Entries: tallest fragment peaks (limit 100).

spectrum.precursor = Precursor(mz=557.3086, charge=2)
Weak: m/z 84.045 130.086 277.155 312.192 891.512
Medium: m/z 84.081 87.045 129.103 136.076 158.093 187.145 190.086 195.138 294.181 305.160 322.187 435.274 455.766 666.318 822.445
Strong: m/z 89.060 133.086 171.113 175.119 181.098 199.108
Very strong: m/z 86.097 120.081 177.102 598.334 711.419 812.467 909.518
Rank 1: GFPTLYLFR, probability 99%
Elemental formula: C56H80N12O12; Theoretical neutral mass: 1112.6019 Da; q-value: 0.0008; Measured neutral mass: 1112.603 Da; Order not fixed by the main ion series: G1-F2
Ion assignments: 86.097 = Imm-L/I | 120.081 = Imm-F | 136.076 = Imm-Y | 158.093 = y1-17 | 171.113 = internal PT-28 | 175.119 = y1 | 177.102 = a2 | 181.098 = internal PT-18 | 199.108 = internal PT | 277.155 = internal LY | 294.181 = internal PTL-18 | 305.160 = y2-17 | 312.192 = internal PTL | 322.187 = y2 | 435.274 = y3 | 598.334 = y4 | 711.419 = y5 | 812.467 = y6 | 891.512 = y7-18 | 909.518 = y7

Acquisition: Taxon: Leishmania mexicana MHOM/GT/2001/U1103. Experimental condition: run type: fraction series; time: promastigote stage; material: deflagellated cell bodies; extract: detergent-soluble (1% octylglucoside supernatant); fraction: gel slice 3. Peptides were generated by digestion with trypsin. Instrument | Q Exactive.